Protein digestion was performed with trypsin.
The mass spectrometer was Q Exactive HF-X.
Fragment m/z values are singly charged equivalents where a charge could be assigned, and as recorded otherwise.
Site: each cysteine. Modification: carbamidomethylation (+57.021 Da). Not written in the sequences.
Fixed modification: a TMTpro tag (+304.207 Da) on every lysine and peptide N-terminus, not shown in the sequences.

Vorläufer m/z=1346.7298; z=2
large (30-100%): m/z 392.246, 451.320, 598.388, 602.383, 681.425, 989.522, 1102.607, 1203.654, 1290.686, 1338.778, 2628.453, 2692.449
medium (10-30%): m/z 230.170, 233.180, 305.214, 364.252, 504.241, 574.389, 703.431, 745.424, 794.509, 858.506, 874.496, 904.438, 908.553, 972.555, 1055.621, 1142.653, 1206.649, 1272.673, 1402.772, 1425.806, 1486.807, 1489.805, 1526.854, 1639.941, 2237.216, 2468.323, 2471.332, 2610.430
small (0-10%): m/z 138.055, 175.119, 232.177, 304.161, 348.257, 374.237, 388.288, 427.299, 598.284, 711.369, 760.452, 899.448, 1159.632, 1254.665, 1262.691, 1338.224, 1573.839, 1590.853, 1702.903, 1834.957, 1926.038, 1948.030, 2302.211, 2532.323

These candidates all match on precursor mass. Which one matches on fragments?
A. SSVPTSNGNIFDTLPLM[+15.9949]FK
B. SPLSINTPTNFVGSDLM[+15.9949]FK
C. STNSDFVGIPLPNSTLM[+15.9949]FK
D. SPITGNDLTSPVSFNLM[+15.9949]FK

Candidate D. For the b and y ions, the match counts are 7 for A, 9 for B, 7 for C and 22 for D.

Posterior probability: 99%
Assignments: 305.214 cleaved tag | 364.252 a1 | 392.246 b1 | 451.320 y1 | 574.389 a3 | 598.284 int. PITGND | 598.388 y2 | 602.383 b3 | 681.425 y3-CH4SO | 703.431 b4 | 745.424 y3 | 760.452 b5 | 794.509 y4-CH4SO | 858.506 y4 | 874.496 b6 | 908.553 y5-CH4SO | 972.555 y5 | 989.522 b7 | 1055.621 y6-CH4SO | 1102.607 b8 | 1142.653 y7-CH4SO | 1203.654 b9 | 1206.649 y7 | 1262.691 a10 | 1272.673 b10-H2O | 1290.686 b10 | 1338.224 parent-NH3(2+) | 1338.778 y9-CH4SO | 1402.772 y9 | 1425.806 y10-CH4SO | 1486.807 b12 | 1489.805 y10 | 1526.854 y11-CH4SO | 1573.839 b13 | 1590.853 y11 | 1639.941 y12-CH4SO | 1702.903 b14-H2O | 1834.957 b15 | 1926.038 y15-CH4SO | 1948.030 b16 | 2237.216 y18-CH4SO | 2692.449 parent